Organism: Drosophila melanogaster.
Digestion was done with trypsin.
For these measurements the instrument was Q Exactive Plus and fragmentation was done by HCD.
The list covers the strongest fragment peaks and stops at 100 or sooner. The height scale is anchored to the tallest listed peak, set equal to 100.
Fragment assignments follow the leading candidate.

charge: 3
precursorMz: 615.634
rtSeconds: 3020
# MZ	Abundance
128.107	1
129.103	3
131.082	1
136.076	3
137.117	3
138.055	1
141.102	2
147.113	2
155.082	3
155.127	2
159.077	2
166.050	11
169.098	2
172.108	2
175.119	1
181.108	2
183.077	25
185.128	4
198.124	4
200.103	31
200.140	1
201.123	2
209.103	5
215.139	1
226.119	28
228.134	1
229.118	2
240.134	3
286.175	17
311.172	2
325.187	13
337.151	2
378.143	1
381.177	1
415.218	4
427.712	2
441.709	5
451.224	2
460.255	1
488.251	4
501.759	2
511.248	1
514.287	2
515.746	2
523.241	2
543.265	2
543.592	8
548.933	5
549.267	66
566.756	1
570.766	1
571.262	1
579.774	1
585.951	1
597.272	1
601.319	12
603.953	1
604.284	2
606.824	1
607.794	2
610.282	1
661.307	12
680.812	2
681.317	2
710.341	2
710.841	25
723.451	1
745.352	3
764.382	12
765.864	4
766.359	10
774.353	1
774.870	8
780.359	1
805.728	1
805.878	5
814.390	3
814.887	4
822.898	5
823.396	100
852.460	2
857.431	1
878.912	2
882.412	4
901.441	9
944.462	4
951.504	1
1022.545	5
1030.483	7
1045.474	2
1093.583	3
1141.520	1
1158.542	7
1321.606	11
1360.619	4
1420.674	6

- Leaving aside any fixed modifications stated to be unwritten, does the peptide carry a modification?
  Yes, the peptide is modified: a heavy SILAC label on R15.

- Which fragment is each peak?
    136.076 immonium Y
  172.108 a2
  183.077 b2-NH3
  185.128 y1
  198.124 internal-QP-CO
  200.103 b2
  200.140 internal-QV-CO
  201.123 internal-VE-CO
  226.119 internal-QP
  228.134 internal-QV
  229.118 internal-VE
  286.175 y2
  325.187 internal-PQV
  415.218 y3
  451.224 y7^2
  488.251 internal-PQVY
  514.287 y4
  515.746 y8^2
  549.267 y13^3
  570.766 y9-H2O^2
  571.262 y9-NH3^2
  579.774 y9^2
  601.319 y5
  661.307 y10^2
  710.841 y11^2
  745.352 internal-PQVYQE
  764.382 y6
  765.864 y12-H2O^2
  766.359 y12-NH3^2
  774.870 y12^2
  780.359 b13^2
  814.390 y13-H2O^2
  814.887 y13-NH3^2
  823.396 y13^2
  878.912 y14-NH3^2
  901.441 y7
  1030.483 y8
  1141.520 y9-NH3
  1158.542 y9
  1321.606 y10
  1420.674 y11

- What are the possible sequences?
  AQPQVYQEHYSVETR(+10.01) (confidence 99%)